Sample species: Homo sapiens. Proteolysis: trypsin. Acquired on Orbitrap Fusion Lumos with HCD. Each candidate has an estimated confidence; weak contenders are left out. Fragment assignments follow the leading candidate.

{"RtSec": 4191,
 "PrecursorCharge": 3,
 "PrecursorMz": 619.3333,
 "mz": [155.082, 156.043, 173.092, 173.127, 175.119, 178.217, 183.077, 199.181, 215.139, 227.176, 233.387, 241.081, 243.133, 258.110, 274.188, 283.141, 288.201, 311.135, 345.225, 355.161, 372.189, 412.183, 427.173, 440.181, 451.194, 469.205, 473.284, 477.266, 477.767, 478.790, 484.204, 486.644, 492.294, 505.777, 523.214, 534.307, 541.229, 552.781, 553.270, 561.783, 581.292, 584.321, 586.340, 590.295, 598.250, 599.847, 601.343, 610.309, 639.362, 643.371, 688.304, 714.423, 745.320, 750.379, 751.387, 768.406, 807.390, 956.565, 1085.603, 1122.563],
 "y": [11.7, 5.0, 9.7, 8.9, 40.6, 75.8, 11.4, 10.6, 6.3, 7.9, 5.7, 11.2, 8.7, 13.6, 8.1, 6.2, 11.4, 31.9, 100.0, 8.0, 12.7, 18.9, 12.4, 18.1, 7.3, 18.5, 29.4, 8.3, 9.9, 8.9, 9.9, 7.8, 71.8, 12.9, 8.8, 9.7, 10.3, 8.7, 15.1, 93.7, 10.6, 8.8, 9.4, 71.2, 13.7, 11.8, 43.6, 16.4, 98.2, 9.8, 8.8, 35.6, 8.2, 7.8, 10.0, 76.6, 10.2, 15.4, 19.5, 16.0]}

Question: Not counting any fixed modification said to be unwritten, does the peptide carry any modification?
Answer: Yes, the peptide is modified: a diglycine remnant of ubiquitin on K9.

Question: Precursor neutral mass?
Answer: First m/z − 1.00728, then × 3: 1854.978 Da.

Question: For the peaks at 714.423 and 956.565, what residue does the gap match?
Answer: A residue mass of 242.138, that of lysine (K) with a diglycine remnant of ubiquitin, matches the observed gap of 242.142.

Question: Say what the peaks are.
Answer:
  175.119 y1
  274.188 y2
  345.225 y3
  473.284 y4
  601.343 y5
  714.423 y6
  956.565 y7
  478.790 y7++
  1085.603 y8
  599.847 y9++
  643.371 y10++
  584.321 y5-NH3
  534.307 y8-H2O++
  183.077 b2-H2O
  311.135 b3-H2O
  440.181 b4-H2O
  553.270 b5-H2O
  173.092 a2

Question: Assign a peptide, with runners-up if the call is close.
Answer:
#1 EAQELSLEK(+114.04)LQQAVR: very high

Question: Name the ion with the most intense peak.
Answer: m/z 345.225 is due to y3, that is, the last 3 residues (AVR), charge 1+.